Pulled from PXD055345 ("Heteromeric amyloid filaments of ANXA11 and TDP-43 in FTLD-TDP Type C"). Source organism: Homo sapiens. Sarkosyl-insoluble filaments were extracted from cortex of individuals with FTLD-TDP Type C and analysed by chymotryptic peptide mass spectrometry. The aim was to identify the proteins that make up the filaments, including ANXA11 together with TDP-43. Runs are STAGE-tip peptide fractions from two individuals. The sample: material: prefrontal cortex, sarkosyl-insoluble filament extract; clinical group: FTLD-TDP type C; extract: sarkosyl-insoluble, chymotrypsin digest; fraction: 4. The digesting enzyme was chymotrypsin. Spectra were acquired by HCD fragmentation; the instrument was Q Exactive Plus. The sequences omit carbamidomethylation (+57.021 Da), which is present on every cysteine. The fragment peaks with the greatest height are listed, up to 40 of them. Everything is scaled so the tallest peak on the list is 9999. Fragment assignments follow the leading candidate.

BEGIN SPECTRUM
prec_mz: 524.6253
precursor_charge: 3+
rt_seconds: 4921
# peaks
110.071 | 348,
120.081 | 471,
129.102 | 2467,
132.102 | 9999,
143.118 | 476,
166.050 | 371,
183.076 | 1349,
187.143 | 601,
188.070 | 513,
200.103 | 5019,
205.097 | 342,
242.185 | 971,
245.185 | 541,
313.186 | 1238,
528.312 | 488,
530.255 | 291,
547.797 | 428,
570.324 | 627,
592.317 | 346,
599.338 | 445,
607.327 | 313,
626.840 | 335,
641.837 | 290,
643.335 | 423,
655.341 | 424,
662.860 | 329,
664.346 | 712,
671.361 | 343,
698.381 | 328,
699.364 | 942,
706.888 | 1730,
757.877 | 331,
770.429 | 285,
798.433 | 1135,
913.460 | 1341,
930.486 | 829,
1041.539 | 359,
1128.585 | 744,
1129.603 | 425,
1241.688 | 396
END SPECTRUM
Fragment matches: 132.102: y1 | 245.185: y2 | 200.103: b2 | 313.186: b3 | 570.324: b5 | 699.364: b6 | 798.433: b7 | 913.460: b8 | 592.317: b11++ | 664.346: b13++ | 183.076: b2-NH3 | 547.797: b10-H2O++ | 655.341: b13-H2O++ | 242.185: int LK
Top hit: AQLKEEVDKAASGLL (confidence 0.99)
PTMs: none | Molecular formula: C68H118N18O24 | Bond coverage: 9 of 14 | Source protein: Medium-chain acyl-CoA ligase ACSF2, mitochondrial (ACSF2, Q96CM8) | Protein's organism: Homo sapiens | Order not shown by the fragments: A1-Q2, K4-E5, K9-A11, S12-G13